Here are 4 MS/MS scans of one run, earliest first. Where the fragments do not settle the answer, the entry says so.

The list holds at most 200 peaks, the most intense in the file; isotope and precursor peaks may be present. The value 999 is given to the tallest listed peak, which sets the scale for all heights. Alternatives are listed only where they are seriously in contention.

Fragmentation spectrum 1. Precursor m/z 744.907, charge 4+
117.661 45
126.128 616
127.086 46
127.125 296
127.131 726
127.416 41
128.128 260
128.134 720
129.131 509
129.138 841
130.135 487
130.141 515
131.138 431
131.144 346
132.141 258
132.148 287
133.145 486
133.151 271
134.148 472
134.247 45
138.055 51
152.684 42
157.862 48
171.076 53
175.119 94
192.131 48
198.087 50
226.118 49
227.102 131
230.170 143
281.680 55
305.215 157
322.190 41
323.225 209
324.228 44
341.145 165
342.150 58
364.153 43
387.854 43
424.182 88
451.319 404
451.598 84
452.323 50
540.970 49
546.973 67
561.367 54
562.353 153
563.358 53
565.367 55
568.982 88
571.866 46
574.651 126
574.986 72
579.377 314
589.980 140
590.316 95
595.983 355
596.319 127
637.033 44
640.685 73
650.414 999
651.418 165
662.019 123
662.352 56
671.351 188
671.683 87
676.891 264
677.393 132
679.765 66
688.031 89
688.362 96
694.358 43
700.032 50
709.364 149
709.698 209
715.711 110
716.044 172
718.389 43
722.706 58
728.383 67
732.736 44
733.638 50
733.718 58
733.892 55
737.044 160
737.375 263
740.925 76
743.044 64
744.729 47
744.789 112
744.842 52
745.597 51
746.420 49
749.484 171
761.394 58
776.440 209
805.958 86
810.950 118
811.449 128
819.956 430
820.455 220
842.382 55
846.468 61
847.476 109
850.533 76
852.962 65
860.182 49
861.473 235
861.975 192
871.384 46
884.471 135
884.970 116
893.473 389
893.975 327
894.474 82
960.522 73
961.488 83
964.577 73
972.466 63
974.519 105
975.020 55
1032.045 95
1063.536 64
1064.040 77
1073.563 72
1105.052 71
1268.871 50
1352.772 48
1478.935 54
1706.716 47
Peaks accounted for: reporter ion (126.128) | reporter ion (127.125) | reporter ion (127.131) | reporter ion (128.128) | reporter ion (128.134) | reporter ion (129.131) | reporter ion (129.138) | reporter ion (130.135) | reporter ion (130.141) | reporter ion (131.138) | reporter ion (131.144) | reporter ion (132.141) | reporter ion (132.148) | reporter ion (133.145) | reporter ion (133.151) | reporter ion (134.148) | internal PE (227.102) | y2-NH3(2+) (281.680) | whole tag (305.215) | internal PEN (341.145) | internal PEN M+1 (342.150) | y1 (451.319) | b6(3+) (451.598) | y1 M+1 (452.323) | b9(3+) (546.973) | y2-H2O (561.367) | y2-NH3 (562.353) | y2-NH3 M+1 (563.358) | y2 (579.377) | b10(3+) (595.983) | b10(3+) M+1 (596.319) | y3 (650.414) | y3 M+1 (651.418) | b12(3+) (671.351) | b12(3+) M+1 (671.683) | b6(2+) (676.891) | b6(2+) M+1 (677.393) | b13(3+) (709.364) | b13(3+) M+1 (709.698) | b7(2+) (740.925) | b14(3+) (743.044) | y4 (749.484) | b8(2+) (776.440) | b9-H2O(2+) (810.950) | b9-NH3(2+) (811.449) | b9(2+) (819.956) | b9(2+) M+1 (820.455) | y5 (850.533) | b10-H2O(2+) (884.471) | b10-H2O(2+) M+1 (884.970) | b10(2+) (893.473) | b10(2+) M+1 (893.975) | b10(2+) M+2 (894.474) | y6 (964.577) | b13(2+) (1063.536) | b13(2+) M+1 (1064.040) | b14-H2O(2+) (1105.052) | b6 (1352.772)
Best match: (+304.21)-K(+304.21)ERNTDQASM(+15.99)PENTVAQK(+304.21) at M+1
Conf.: 0.98
PTMs: a TMTpro tag on the N-terminus, a TMTpro tag on K1, oxidation on M10 and a TMTpro tag on K18 | Chemical formula: C106[13C]21H214N30[15N]6O42S | Backbone bonds with an ion: 11 of 17 | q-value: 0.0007 | Protein match: Myosin-10 (MYH10, P35580)

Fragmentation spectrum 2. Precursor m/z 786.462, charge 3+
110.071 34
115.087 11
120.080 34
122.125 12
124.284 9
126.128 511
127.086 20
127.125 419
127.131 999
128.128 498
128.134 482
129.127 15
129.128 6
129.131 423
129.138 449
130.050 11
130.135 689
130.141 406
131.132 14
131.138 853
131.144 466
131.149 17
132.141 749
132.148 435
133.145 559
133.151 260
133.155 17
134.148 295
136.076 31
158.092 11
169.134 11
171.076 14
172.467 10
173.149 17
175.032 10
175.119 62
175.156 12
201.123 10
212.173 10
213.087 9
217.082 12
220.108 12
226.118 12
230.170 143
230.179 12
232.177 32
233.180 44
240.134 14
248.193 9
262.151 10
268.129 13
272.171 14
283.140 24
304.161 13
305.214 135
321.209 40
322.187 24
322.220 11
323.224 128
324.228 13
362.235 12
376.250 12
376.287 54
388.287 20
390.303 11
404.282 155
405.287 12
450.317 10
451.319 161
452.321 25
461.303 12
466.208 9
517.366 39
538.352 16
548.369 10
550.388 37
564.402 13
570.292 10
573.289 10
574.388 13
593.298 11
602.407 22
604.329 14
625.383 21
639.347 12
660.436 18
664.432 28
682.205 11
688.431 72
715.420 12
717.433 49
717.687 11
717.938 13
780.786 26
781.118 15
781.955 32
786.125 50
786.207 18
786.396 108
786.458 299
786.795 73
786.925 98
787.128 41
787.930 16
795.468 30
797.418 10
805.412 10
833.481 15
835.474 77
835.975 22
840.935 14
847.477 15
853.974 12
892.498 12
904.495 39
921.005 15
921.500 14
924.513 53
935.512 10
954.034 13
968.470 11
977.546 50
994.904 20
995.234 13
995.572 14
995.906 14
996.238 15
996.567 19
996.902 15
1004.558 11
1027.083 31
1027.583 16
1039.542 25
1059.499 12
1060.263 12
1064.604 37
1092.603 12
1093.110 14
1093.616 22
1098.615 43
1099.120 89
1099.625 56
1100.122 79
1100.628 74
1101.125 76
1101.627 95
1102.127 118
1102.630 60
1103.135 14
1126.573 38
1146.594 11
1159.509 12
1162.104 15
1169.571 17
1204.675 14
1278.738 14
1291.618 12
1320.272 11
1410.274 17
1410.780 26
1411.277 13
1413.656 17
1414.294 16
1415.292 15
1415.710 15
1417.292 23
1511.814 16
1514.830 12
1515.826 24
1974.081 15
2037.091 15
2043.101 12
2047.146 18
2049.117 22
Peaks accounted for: no assignments
Best match: none found

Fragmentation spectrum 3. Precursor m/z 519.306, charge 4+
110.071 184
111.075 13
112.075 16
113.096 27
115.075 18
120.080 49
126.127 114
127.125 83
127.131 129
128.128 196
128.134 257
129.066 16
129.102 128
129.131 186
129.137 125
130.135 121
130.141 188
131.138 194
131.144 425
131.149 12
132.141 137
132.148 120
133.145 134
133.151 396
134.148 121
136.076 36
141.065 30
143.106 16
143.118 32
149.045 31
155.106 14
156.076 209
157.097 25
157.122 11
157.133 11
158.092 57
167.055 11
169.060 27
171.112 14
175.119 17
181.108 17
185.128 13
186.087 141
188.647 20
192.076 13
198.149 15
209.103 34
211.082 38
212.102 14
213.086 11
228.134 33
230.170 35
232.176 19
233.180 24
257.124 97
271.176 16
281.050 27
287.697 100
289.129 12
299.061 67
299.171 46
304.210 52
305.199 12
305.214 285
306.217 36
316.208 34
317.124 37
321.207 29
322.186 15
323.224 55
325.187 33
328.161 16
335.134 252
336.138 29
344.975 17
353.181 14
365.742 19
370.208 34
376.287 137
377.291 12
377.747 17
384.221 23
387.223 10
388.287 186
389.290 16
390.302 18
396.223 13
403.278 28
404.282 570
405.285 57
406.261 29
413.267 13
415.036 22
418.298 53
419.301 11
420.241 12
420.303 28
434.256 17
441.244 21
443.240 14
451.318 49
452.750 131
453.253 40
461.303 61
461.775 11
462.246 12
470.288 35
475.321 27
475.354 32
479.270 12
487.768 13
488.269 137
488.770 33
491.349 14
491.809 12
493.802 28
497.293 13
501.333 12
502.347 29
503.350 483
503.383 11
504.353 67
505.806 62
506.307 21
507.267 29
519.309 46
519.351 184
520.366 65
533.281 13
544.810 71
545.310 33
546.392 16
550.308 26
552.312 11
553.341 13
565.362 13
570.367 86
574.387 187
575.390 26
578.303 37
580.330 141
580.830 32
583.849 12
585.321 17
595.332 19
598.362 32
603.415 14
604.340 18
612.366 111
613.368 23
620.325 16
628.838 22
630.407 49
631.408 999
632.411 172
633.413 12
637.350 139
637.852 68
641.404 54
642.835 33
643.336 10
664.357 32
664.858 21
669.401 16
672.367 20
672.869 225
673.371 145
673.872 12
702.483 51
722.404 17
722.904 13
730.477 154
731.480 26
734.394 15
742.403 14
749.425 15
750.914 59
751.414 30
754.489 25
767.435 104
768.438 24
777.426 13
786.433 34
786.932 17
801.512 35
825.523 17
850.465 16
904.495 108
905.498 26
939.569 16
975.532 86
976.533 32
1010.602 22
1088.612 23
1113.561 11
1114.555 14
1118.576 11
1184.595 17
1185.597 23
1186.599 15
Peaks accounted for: imm H (110.071) | imm H M+1 (111.075) | reporter ion (126.127) | reporter ion (127.125) | reporter ion (127.131) | reporter ion (128.128) | reporter ion (128.134) | internal AG (129.066) | internal GV-CO (129.102) | reporter ion (129.131) | reporter ion (129.137) | reporter ion (130.135) | reporter ion (130.141) | reporter ion (131.138) | reporter ion (131.144) | reporter ion (131.149) | reporter ion (132.141) | reporter ion (132.148) | reporter ion (133.145) | reporter ion (133.151) | reporter ion (134.148) | imm Y (136.076) | internal VA-CO (143.118) | internal GV (157.097) | internal AL-CO (157.133) | internal AN-CO (158.092) | internal VA (171.112) | internal AH-CO (181.108) | internal AL (185.128) | internal AN (186.087) | internal AH (209.103) | internal VAG (228.134) | internal ANA (257.124) | internal NAL (299.171) | whole tag (305.214) | whole tag M+1 (306.217) | y2-H2O (317.124) | internal LAH (322.186) | y2 (335.134) | y2 M+1 (336.138) | internal ANAL (370.208) | a1 (376.287) | a1 M+1 (377.291) | y3(2+) (384.221) | y7(3+) (387.223) | b1 (404.282) | b1 M+1 (405.285) | y4(2+) (452.750) | y4(2+) M+1 (453.253) | a2 (475.354) | y5(2+) (488.269) | y5(2+) M+1 (488.770) | b2 (503.350) | b2 M+1 (504.353) | parent(4+) (519.309) | y6(2+) (544.810) | y6(2+) M+1 (545.310) | a3 (546.392) | internal HK(+304.21) (570.367) | b3 (574.387) | b3 M+1 (575.390) | y7(2+) (580.330) | y7(2+) M+1 (580.830) | a4 (603.415) | y8-NH3(2+) (628.838) | b4 (631.408) | b4 M+1 (632.411) | b4 M+2 (633.413) | y8(2+) (637.350) | y8(2+) M+1 (637.852) | internal AHK(+304.21) (641.404) | y9-NH3(2+) (664.357) | y9-NH3(2+) M+1 (664.858) | y9(2+) (672.869) | y9(2+) M+1 (673.371) | y9(2+) M+2 (673.872) | a5 (702.483) | y10(2+) (722.404) | y10(2+) M+1 (722.904) | b5 (730.477) | b5 M+1 (731.480) | y11-NH3(2+) (742.403) | y3-H2O (749.425) | y11(2+) (750.914) | y11(2+) M+1 (751.414) | internal LAHK(+304.21) (754.489) | y3 (767.435) | y3 M+1 (768.438) | y12(2+) (786.433) | y12(2+) M+1 (786.932) | b6 (801.512) | y4 (904.495) | y4 M+1 (905.498) | y5 (975.532) | y5 M+1 (976.533) | y6 (1088.612)
Best match: (+304.21)-VVAGVANALAHK(+304.21)YH(+15.99)
Conf.: 0.25

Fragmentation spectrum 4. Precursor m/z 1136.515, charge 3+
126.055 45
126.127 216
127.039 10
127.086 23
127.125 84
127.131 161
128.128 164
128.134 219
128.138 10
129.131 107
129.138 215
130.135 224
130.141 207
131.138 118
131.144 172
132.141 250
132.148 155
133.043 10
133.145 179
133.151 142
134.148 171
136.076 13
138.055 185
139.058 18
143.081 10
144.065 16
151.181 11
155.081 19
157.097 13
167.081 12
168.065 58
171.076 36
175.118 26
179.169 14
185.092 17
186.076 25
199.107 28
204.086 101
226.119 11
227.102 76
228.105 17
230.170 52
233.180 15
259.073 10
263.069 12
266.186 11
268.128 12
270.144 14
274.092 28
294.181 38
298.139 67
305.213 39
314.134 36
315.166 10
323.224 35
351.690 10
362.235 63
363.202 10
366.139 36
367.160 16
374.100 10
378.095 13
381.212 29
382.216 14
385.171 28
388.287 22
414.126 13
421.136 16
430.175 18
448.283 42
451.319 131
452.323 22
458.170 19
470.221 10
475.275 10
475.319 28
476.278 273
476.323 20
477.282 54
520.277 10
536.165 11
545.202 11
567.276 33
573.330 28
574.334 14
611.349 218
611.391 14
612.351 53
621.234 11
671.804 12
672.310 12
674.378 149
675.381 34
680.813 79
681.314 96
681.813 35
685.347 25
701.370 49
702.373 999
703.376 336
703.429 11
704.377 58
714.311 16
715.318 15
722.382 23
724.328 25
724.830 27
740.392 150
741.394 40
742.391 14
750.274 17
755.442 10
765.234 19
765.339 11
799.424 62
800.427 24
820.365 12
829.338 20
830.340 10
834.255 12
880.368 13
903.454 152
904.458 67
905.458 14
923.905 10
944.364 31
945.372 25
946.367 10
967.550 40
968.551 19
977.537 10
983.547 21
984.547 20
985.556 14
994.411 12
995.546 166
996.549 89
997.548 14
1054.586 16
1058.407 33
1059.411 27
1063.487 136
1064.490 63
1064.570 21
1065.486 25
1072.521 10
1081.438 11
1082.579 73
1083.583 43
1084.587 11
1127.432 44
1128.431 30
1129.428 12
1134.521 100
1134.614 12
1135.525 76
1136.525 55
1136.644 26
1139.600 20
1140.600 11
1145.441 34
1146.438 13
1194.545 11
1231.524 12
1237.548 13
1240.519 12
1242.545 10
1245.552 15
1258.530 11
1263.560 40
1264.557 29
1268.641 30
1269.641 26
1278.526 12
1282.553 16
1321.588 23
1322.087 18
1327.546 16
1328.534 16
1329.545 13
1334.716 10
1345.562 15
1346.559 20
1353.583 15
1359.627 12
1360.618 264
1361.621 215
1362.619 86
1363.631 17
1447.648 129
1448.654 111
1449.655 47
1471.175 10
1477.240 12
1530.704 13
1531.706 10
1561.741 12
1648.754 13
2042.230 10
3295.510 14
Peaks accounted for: reporter ion (126.127) | reporter ion (127.125) | reporter ion (127.131) | reporter ion (128.128) | reporter ion (128.134) | reporter ion (128.138) | reporter ion (129.131) | reporter ion (129.138) | reporter ion (130.135) | reporter ion (130.141) | reporter ion (131.138) | reporter ion (131.144) | reporter ion (132.141) | reporter ion (132.148) | imm C(cam) (133.043) | reporter ion (133.145) | reporter ion (133.151) | reporter ion (134.148) | imm Y (136.076) | internal SP-CO (157.097) | internal SP-H2O (167.081) | internal SP (185.092) | internal PE-CO (199.107) | internal PE (227.102) | internal PE M+1 (228.105) | internal M(+15.99)D (263.069) | internal PPV (294.181) | internal PEA (298.139) | whole tag (305.213) | internal SPE (314.134) | internal NSL (315.166) | b1 (362.235) | internal M(+15.99)DD (378.095) | internal PPVS (381.212) | internal PPVS M+1 (382.216) | internal SPEA (385.171) | internal SGEM(+15.99) (421.136) | a2 (448.283) | y1 (451.319) | y1 M+1 (452.323) | internal PEAC(+57.02) (458.170) | internal PVSGE (470.221) | b2 (476.278) | b2 M+1 (477.282) | internal PEPPV (520.277) | internal PPVSGE (567.276) | b3 (573.330) | b3 M+1 (574.334) | y2 (611.349) | y2 M+1 (612.351) | internal PEAC(+57.02)Y (621.234) | y8-H2O(2+) (671.804) | y8-H2O(2+) M+1 (672.310) | a4 (674.378) | a4 M+1 (675.381) | y8(2+) (680.813) | y8(2+) M+1 (681.314) | y8(2+) M+2 (681.813) | b4-NH3 (685.347) | b4 (702.373) | b4 M+1 (703.376) | b4 M+2 (704.377) | y3-H2O (722.382) | y9(2+) (724.328) | y9(2+) M+1 (724.830) | y3 (740.392) | y3 M+1 (741.394) | y3 M+2 (742.391) | internal PEAC(+57.02)YE (750.274) | b5 (799.424) | b5 M+1 (800.427) | y4 (903.454) | y4 M+1 (904.458) | y4 M+2 (905.458) | a7 (967.550) | a7 M+1 (968.551) | b7-H2O (977.537) | b7 (995.546) | b7 M+1 (996.549) | b7 M+2 (997.548) | a8 (1054.586) | y5 (1063.487) | y5 M+1 (1064.490) | b8-H2O (1064.570) | y5 M+2 (1065.486) | b8 (1082.579) | b8 M+1 (1083.583) | b8 M+2 (1084.587) | y6 (1134.521) | y6 M+1 (1135.525) | y6 M+2 (1136.525) | b9 (1139.600) | b9 M+1 (1140.600) | y7-H2O (1245.552) | y7 (1263.560) | y7 M+1 (1264.557) | b10 (1268.641) | b10 M+1 (1269.641) | y8 (1360.618) | y8 M+1 (1361.621) | y8 M+2 (1362.619) | y8 M+3 (1363.631) | y9 (1447.648) | y9 M+1 (1448.654) | y9 M+2 (1449.655) | b12 (1530.704) | b12 M+1 (1531.706)
Best match: (+304.21)-GNPEPPVSGEM(+15.99)DDNSLSPEAC(+57.02)YEC(+57.02)K(+304.21) at M+1
Conf.: 0.95
PTMs: a TMTpro tag on the N-terminus, oxidation on M11, carbamidomethylation on C21, carbamidomethylation on C24 and a TMTpro tag on K25 | Chemical formula: C129[13C]14H222N32[15N]4O53S3 | Backbone bonds with an ion: 19 of 24 | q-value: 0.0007 | Protein match: Fibrillin-1 (FBN1, P35555)

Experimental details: Sample organism: Homo sapiens. Protein digestion was performed with trypsin. The fragmentation method was HCD, and the measurements were made on Orbitrap Exploris 480.